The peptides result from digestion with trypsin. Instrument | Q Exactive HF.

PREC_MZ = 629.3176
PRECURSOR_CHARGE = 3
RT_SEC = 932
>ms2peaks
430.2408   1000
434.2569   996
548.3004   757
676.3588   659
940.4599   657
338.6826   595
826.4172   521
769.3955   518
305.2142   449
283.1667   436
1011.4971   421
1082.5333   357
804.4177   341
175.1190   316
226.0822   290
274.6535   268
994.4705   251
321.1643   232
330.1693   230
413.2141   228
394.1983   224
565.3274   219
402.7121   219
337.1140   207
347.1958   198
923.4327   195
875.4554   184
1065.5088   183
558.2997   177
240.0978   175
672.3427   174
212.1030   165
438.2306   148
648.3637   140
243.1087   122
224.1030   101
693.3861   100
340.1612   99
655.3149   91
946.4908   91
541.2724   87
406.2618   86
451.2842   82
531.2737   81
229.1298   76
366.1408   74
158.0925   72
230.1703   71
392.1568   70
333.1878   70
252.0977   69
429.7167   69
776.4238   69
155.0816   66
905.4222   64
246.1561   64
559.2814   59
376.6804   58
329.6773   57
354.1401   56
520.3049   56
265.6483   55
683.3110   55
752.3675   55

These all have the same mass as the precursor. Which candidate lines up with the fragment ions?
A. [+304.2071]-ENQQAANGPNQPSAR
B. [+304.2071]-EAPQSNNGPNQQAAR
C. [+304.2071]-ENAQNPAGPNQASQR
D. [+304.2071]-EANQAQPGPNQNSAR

Pick A, [+304.2071]-ENQQAANGPNQPSAR. Matched b and y ions by option: 17 for A, 3 for B, 3 for C and 6 for D.

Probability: 0.99
What each peak is:
- 155.08: int(GP)
- 158.09: y1-NH3+
- 175.12: y1+
- 212.10: int(PN)
- 229.13: y2-NH3+
- 243.11: int(NQ)
- 246.16: y2+
- 305.21: cleaved tag
- 333.19: y3+
- 340.16: int(PNQ)
- 406.26: a1+
- 413.21: y4-NH3+
- 430.24: y4+
- 434.26: b1+
- 520.30: a2+
- 531.27: b2-NH3+
- 541.27: y5-NH3+
- 548.30: b2+
- 558.30: y5+
- 648.36: a3+
- 655.31: y6-NH3+
- 672.34: y6+
- 676.36: b3+
- 752.37: y7-NH3+
- 769.40: y7+
- 776.42: a4+
- 804.42: b4+
- 826.42: y8+
- 875.46: b5+
- 923.43: y9-NH3+
- 940.46: y9+
- 946.49: b6+
- 994.47: y10-NH3+
- 1011.50: y10+
- 1065.51: y11-NH3+
- 1082.53: y11+